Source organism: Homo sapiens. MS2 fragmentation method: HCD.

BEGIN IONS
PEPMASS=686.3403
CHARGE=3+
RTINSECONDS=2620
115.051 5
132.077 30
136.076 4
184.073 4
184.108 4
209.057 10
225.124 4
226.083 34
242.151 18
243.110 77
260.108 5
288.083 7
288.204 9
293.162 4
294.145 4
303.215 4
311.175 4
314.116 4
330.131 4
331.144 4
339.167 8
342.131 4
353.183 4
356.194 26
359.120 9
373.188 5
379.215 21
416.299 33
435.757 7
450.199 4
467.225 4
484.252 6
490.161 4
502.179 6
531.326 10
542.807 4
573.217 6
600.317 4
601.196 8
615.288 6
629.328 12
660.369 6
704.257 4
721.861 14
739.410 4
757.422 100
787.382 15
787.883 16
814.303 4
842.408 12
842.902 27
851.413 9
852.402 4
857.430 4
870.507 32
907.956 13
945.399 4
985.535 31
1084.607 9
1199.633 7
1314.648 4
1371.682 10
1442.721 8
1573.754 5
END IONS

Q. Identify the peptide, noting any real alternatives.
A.
#1 NQIQMAGDDVDLPEDLRK, 99%

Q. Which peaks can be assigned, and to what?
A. {"757.422": "y6", "243.110": "b2", "226.083": "b2-NH3", "416.299": "y3", "870.507": "y7", "985.535": "y8", "842.902": "y15-NH3^2", "356.194": "b3", "379.215": "y6^2", "242.151": "int QI", "787.883": "y14^2 isotope", "787.382": "y14^2", "721.861": "y13^2", "907.956": "y16^2", "842.408": "y15-H2O^2", "531.326": "y4", "1371.682": "y12", "359.120": "int AGDD", "1084.607": "y9", "851.413": "y15^2", "1442.721": "y13", "339.167": "b3-NH3", "435.757": "y7^2", "1199.633": "y10", "288.083": "int GDD", "484.252": "b4", "660.369": "y5", "615.288": "b5", "260.108": "int QM", "1573.754": "y14", "331.144": "int QMA", "330.131": "int DDV", "303.215": "y2", "739.410": "y6-H2O", "1314.648": "y11", "342.131": "int PED", "600.317": "y10^2", "542.807": "y9^2", "467.225": "b4-NH3"}

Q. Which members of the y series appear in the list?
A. y2, y3, y4, y5, y6, y7, y8, y9, y10, y11, y12, y13, y14, y15 and y16.

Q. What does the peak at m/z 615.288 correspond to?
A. Identity of m/z 615.288: b5 - the first 5 residues (NQIQM), charge 1+.

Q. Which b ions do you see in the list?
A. b2, b3, b4 and b5.

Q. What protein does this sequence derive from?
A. Complexin-4 (CPLX4, Q7Z7G2), residues 91 to 108.